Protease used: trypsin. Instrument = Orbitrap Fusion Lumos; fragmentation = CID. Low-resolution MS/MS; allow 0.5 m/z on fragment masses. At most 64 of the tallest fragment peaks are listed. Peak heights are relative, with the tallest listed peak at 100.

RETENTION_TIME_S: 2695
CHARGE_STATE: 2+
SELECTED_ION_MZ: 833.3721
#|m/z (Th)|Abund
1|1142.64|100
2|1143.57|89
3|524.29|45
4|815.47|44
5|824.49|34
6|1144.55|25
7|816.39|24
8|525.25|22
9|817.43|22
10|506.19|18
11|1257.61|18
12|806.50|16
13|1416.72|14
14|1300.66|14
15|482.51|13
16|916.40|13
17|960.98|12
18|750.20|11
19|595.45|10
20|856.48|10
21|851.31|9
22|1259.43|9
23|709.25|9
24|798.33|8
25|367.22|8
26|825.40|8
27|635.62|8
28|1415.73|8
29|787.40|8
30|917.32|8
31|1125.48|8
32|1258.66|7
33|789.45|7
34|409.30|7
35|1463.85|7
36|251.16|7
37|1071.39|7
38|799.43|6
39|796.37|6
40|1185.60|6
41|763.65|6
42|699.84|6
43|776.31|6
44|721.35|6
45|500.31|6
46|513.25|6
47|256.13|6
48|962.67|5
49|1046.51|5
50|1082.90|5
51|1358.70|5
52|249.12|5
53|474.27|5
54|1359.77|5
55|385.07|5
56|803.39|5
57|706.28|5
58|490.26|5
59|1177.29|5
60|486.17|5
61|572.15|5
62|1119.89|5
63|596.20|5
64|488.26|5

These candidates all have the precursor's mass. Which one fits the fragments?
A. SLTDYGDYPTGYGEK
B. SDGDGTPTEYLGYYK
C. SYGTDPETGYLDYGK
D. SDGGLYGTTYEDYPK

Option C: SYGTDPETGYLDYGK.

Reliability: 0.99
Labelled peaks: 251.16 b2 | 367.22 y3 | 409.30 b4 | 482.51 y4 | 506.19 b5-H2O | 524.29 b5 | 595.45 y5 | 750.20 b7 | 798.33 y7-NH3 | 815.47 y7 | 816.39 y7 iso1 | 824.49 p-H2O++ | 851.31 b8 | 916.40 y8 | 917.32 y8 iso1 | 1071.39 b10 | 1125.48 y10-NH3 | 1142.64 y10 | 1143.57 y10 iso1 | 1257.61 y11 | 1258.66 y11 iso1 | 1358.70 y12 | 1359.77 y12 iso1 | 1415.73 y13